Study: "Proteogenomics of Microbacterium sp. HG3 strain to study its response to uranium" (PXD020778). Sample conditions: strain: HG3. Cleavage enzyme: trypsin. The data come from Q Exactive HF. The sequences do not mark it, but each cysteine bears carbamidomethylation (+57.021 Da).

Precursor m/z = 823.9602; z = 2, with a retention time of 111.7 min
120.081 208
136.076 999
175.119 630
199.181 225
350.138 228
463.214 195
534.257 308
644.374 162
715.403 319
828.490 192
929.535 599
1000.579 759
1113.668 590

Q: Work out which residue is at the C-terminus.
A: R (arginine).

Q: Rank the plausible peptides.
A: ADYLAIATIAAGEIVR - 0.99

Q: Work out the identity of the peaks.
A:
m/z 136.076: Y immonium
m/z 175.119: y1
m/z 350.138: b3
m/z 463.214: b4
m/z 534.257: b5
m/z 644.374: y6
m/z 715.403: y7
m/z 828.490: y8
m/z 929.535: y9
m/z 1000.579: y10
m/z 1113.668: y11

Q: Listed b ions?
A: b3, b4 and b5.

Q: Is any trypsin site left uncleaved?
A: No, none.